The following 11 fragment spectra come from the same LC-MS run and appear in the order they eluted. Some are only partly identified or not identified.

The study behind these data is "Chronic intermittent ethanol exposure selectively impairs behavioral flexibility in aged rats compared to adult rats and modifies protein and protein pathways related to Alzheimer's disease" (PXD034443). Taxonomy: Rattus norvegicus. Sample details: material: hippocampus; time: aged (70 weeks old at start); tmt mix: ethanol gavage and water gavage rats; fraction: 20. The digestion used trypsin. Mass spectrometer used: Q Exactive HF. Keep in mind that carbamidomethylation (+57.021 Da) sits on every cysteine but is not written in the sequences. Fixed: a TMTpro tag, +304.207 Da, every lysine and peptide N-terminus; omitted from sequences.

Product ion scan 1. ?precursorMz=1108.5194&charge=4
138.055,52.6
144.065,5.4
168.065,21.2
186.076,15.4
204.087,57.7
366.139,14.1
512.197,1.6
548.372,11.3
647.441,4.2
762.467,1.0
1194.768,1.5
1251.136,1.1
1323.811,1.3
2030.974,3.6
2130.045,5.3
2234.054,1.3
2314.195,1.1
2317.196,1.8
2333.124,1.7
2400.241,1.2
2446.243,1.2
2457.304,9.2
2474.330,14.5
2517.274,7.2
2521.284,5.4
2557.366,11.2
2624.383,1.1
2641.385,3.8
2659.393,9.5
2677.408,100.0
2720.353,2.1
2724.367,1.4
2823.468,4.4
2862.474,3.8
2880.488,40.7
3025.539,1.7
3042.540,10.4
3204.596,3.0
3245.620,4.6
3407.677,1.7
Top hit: no confident match
Measured neutral mass: 4430.048 Da

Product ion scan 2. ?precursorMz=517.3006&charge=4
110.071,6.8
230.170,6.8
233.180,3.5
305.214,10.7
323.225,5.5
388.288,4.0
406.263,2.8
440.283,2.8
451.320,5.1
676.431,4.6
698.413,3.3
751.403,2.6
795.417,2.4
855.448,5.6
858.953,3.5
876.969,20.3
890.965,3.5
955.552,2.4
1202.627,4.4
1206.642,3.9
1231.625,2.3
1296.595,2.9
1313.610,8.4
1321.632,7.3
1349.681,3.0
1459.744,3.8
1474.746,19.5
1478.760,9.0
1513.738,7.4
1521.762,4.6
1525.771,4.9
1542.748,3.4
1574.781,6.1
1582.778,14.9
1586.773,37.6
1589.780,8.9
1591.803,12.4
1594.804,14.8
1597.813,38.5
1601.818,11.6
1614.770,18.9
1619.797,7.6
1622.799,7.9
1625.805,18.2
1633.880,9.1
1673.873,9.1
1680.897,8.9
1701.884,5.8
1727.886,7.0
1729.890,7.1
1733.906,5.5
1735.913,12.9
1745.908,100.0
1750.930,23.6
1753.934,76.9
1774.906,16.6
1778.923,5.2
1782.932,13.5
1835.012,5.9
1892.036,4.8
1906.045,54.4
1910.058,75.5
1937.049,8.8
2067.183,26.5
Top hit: not identified
Measured neutral mass: 2065.173 Da

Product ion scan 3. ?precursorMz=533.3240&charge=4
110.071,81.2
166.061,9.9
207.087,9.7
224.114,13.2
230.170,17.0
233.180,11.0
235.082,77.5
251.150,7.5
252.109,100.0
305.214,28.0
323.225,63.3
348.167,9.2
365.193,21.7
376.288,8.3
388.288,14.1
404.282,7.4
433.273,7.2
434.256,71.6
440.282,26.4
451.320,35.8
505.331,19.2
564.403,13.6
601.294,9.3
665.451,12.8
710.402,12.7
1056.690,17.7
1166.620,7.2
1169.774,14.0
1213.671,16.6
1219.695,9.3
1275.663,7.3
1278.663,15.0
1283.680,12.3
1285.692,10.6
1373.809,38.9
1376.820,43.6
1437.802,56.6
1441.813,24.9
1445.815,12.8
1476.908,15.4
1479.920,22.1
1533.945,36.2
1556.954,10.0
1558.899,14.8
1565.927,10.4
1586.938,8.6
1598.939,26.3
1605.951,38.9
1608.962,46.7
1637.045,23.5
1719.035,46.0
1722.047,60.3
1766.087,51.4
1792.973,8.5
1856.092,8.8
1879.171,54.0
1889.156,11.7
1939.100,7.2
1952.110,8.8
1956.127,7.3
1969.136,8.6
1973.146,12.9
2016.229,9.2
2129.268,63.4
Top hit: unidentified
Measured neutral mass: 2129.267 Da

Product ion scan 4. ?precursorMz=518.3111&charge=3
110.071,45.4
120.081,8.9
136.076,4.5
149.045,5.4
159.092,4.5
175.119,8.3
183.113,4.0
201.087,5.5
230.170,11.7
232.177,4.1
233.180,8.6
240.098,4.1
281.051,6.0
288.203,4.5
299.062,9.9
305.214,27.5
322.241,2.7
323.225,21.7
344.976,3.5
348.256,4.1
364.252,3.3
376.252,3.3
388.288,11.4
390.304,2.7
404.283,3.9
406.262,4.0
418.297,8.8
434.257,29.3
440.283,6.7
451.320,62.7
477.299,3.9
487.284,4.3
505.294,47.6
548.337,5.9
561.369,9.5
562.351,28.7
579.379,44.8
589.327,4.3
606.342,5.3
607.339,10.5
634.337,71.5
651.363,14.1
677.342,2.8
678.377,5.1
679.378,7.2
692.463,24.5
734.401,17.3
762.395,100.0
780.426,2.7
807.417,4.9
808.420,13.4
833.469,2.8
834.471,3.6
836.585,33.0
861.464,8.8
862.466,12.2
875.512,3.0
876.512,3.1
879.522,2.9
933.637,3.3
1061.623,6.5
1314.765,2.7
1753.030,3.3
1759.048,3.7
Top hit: EAEQVLQK
P(correct): 98%
Bonds covered: 7 of 7; Source protein: Non-structural maintenance of chromosomes element 1 homolog (Nsmce1, Q499U6); Protein positions: 145-152; Protein's organism: Rattus norvegicus; Measured neutral mass: 1551.911 Da
Labelled peaks:
201.087,internal AE
305.214,intact tag
406.262,a1
434.257,b1
451.320,y1
477.299,a2
487.284,b2-H2O
505.294,b2
561.369,y2-H2O
562.351,y2-NH3
579.379,y2
606.342,a3
634.337,b3
692.463,y3
734.401,a4
762.395,b4
833.469,a5
861.464,b5

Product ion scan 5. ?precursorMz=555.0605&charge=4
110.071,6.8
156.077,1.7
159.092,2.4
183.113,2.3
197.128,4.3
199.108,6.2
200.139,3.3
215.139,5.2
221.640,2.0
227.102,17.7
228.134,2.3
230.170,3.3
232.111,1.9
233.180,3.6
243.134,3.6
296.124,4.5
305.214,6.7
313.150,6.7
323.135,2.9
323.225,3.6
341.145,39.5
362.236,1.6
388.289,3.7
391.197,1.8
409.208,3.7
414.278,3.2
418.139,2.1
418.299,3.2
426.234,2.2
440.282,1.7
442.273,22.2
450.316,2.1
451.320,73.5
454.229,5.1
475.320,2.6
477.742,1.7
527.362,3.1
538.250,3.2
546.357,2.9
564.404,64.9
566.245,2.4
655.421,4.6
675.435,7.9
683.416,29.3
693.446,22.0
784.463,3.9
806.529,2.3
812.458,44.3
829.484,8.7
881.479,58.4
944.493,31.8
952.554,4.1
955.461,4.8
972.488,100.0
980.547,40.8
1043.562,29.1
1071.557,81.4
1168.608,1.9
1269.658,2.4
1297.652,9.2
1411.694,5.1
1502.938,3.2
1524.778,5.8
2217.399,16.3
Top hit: unassigned
Measured neutral mass: 2216.213 Da

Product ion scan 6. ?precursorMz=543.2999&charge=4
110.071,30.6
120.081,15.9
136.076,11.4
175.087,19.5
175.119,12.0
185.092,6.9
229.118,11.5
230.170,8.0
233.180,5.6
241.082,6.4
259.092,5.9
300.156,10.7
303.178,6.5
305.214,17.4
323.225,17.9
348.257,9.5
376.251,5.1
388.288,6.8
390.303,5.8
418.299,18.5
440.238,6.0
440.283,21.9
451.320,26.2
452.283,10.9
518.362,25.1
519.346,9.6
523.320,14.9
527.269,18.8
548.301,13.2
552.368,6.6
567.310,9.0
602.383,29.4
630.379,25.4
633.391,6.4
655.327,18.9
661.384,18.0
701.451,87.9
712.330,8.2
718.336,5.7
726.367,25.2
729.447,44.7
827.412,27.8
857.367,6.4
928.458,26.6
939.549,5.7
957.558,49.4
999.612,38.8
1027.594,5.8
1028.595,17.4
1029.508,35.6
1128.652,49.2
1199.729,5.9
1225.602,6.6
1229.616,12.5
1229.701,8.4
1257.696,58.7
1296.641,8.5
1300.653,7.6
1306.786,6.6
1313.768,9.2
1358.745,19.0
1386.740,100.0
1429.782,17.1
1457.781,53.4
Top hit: not identified
Measured neutral mass: 2169.170 Da

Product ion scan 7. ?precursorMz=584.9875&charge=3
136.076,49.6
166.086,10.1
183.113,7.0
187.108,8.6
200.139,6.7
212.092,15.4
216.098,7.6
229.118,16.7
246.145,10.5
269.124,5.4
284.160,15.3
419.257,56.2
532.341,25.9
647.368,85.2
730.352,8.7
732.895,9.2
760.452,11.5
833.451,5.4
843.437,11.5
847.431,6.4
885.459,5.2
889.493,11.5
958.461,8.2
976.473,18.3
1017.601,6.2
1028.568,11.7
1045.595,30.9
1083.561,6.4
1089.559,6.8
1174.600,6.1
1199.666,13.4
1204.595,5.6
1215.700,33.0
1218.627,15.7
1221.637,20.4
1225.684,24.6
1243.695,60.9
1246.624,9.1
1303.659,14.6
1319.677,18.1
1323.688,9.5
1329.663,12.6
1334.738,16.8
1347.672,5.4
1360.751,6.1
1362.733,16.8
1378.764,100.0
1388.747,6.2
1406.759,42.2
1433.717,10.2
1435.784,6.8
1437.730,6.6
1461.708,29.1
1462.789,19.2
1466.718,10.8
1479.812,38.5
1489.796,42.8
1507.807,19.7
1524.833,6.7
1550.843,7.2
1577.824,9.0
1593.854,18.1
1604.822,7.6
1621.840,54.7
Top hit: unidentified
Measured neutral mass: 1751.941 Da

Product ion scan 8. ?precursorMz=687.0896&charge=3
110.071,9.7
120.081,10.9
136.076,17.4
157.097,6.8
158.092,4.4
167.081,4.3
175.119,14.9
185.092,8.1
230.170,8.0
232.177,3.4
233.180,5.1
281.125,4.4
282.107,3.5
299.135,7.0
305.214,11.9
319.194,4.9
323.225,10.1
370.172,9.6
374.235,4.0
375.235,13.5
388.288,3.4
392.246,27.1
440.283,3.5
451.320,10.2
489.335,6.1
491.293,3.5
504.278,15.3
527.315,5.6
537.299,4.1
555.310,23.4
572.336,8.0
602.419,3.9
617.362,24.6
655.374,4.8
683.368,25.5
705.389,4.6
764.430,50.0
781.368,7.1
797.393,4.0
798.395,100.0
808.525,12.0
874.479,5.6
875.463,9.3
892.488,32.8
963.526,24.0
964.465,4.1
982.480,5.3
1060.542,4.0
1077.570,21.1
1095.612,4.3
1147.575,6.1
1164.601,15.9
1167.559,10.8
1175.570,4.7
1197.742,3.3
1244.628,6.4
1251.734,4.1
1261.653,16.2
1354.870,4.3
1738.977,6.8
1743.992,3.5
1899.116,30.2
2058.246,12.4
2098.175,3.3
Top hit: WVDGGKPLFK
P(correct): 45%
Alternative assignments: another sequence or form, probability 55%
Measured neutral mass: 2058.247 Da
Labelled peaks:
120.081,immonium F
305.214,intact tag
451.320,y1
491.293,b1
617.362,b6-H2O++
705.389,b3
808.525,y4
1251.734,b6
1354.870,y7

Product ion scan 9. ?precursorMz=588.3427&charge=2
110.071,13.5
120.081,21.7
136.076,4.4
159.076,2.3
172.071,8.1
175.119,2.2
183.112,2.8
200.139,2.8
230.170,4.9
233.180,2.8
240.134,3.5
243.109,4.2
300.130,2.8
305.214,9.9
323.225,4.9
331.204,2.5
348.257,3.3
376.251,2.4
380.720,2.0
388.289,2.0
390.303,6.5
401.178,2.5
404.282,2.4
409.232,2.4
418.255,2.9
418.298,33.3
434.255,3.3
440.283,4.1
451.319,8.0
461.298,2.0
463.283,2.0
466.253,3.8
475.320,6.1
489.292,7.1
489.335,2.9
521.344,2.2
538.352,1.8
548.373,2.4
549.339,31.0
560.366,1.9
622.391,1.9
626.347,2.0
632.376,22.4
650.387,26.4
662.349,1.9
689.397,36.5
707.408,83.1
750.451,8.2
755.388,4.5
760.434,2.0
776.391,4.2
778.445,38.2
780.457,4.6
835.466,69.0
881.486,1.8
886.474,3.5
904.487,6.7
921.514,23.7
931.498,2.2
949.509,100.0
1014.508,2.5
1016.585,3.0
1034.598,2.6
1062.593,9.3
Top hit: none found
Measured neutral mass: 1174.671 Da

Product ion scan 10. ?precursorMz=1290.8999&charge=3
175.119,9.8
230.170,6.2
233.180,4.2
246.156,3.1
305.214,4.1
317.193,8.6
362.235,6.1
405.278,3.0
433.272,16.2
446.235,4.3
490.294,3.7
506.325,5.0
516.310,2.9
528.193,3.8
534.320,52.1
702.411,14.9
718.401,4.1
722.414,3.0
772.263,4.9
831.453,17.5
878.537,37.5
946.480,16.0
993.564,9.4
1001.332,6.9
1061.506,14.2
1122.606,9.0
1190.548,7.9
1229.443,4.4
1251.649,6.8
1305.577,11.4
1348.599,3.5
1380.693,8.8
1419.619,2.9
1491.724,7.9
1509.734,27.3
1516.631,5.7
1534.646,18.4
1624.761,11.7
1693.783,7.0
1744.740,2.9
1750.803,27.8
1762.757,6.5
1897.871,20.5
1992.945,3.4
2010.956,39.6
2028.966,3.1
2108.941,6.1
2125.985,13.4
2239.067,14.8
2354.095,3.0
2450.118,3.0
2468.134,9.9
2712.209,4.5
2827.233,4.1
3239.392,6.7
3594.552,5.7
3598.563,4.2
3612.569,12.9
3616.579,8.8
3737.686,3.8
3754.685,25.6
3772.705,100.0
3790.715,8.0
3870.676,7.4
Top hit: unassigned
Measured neutral mass: 3869.678 Da

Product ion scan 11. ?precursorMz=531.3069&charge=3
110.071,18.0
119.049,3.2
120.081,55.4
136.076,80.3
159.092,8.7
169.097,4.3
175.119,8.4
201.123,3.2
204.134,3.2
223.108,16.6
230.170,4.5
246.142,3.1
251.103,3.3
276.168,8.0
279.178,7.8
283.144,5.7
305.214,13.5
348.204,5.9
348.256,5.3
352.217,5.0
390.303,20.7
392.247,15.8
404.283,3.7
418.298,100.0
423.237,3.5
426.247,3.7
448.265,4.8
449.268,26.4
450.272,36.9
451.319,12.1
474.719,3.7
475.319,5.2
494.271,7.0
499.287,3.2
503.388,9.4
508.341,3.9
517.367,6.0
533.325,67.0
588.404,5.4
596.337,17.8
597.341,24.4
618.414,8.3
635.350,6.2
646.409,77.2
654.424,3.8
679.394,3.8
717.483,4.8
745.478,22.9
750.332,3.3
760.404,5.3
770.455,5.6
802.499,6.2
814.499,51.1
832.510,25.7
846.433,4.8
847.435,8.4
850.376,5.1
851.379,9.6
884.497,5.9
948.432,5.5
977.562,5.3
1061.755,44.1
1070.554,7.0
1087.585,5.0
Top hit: no reliable match
Measured neutral mass: 1590.899 Da